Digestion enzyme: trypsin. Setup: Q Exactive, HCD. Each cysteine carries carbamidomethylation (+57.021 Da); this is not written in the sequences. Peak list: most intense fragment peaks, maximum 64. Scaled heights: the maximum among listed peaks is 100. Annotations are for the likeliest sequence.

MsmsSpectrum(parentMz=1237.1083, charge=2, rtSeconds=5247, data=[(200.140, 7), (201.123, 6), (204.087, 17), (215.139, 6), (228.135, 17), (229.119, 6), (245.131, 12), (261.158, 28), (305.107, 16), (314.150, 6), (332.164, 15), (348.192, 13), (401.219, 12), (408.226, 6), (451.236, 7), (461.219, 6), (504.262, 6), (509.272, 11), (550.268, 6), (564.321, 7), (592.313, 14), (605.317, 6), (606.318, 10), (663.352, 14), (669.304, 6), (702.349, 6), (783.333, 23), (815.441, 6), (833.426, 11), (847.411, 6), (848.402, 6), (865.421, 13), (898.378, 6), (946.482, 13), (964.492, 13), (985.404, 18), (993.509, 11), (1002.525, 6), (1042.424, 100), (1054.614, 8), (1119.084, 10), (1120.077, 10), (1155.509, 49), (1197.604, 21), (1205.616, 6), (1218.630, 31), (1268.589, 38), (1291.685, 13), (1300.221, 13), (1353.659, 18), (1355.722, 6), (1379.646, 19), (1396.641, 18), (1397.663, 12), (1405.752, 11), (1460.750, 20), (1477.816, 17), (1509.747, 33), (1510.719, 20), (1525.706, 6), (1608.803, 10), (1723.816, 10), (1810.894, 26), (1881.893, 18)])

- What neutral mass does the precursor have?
  In daltons, 2472.202, from (m/z − 1.00728) × 2.

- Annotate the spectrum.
  y2 +NK = 261.16, y3 +F = 408.23, y4 +T = 509.27, y5 +C = 669.30, y6 +N = 783.33, y7 +D = 898.38, y8 +S = 985.40, y9 +G = 1042.42, y10 +I = 1155.51, y11 +L = 1268.59, y12 +Q = 1396.64, y13 +L = 1509.75, y14 +V = 1608.80, y15 +D = 1723.82, y16 +S = 1810.89, y17 +A = 1881.89, b2 +LM = 245.13, b3 +S = 332.16, b5 +FL = 592.31, b6 +A = 663.35, b8 +SD = 865.42, b9 +V = 964.49, b11 +LQ = 1205.62, y12-NH3 = 1379.65, b3-H2O = 314.15, b4-H2O = 461.22, b8-H2O = 847.41, b9-H2O = 946.48, a5 = 564.32, int(SFL) = 348.19

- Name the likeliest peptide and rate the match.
  LMSFLASDVLQLIGSDNCTFNK
Estimated confidence: 0.99

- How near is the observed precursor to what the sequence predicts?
  The mass error is -0.3 ppm, as the calculated m/z is 1237.1087.

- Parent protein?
  dihydropyrimidinase (PSYICH_LOCUS6754, A0A9P0CT22), residues 350 to 371.

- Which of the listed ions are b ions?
  b2, b3, b5, b6, b8, b9 and b11.

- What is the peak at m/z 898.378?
  The ion observed at m/z 898.378 is y7. It represents the last 7 residues (DNCTFNK), charge 1+.